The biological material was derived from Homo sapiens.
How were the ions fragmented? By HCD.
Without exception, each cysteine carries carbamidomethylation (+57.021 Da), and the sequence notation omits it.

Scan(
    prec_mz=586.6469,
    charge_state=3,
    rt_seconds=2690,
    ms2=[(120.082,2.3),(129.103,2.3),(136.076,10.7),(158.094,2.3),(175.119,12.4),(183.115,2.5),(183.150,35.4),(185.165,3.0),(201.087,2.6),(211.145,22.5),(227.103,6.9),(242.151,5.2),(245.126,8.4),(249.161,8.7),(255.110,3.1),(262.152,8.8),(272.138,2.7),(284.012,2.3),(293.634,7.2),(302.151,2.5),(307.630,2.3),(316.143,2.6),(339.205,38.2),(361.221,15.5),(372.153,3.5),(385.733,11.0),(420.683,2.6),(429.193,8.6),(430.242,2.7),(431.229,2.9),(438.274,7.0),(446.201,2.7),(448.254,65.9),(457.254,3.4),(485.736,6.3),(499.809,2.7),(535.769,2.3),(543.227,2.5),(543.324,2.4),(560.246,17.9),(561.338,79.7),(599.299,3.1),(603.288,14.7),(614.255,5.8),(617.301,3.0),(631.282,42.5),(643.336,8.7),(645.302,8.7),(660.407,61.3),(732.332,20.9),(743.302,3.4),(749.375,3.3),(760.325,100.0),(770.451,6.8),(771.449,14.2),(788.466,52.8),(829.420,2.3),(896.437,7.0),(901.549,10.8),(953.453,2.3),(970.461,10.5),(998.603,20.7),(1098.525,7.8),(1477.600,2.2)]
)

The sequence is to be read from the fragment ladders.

For precursor m/z 586.6469 and charge 3+: neutral mass 1756.919 Da.

y ladder, starting at 19.018 for water plus a proton, read from the C-terminus:
y1 175.119: +156.101 = R
y2 262.152: +87.033 = S
y3 361.221: +99.069 = V
y4 448.254: +87.033 = S
y5 561.338: +113.084 = L/I
y6 660.407: +99.069 = V
y7 788.466: +128.059 = Q
y8 901.549: +113.083 = L/I
y9 998.603: +97.054 = P
Between the last y ion and the whole peptide (MH+): 759.32 = a gap of unknown composition

b series read N-terminus first; origin at a proton (1.007):
b2 272.138: +271.131 = a gap that fits D + R (order open)
b4 446.201: +174.063 = maybe S + S
b5 560.246: +114.045 = N
b6 631.282: +71.036 = A
b7 760.325: +129.043 = E
b9 970.461: +210.136 = a gap that fits L/I + P (order open)
b10 1098.525: +128.064 = Q

Combined: [gap 271.131][gap 174.063]NAEPLQVLSVSR. These steps give only the mass of each gap. L stands for leucine or isoleucine, which have the same mass.

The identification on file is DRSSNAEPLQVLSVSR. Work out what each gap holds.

271.131: DR, 271.128 by calculation
174.063: SS, 174.064 by calculation
Its calculated mass is 1756.907 Da, and the precursor gives 1756.919.

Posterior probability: 99%
Peak labels:
158.094 → y1-17
175.119 → y1
183.150 → int(PL-28)
201.087 → int(AE)
211.145 → int(PL)
227.103 → int(EP)
242.151 → int(LQ)
245.126 → y2-17
255.110 → b2-17
262.152 → y2
272.138 → b2
307.630 → b6-17^2+
316.143 → b6^2+
339.205 → int(PLQ)
361.221 → y3
372.153 → b7-17^2+
385.733 → y7-18^2+
420.683 → b8-17^2+
429.193 → b8^2+
430.242 → y4-18
431.229 → y4-17
438.274 → int(PLQV)
446.201 → b4
448.254 → y4
485.736 → b9^2+
499.809 → y9^2+
543.324 → y5-18
560.246 → b5
561.338 → y5
599.299 → b11^2+
603.288 → a6
614.255 → b6-17
631.282 → b6
660.407 → y6
732.332 → a7
743.302 → b7-17
760.325 → b7
770.451 → y7-18
788.466 → y7
901.549 → y8
970.461 → b9
998.603 → y9
1098.525 → b10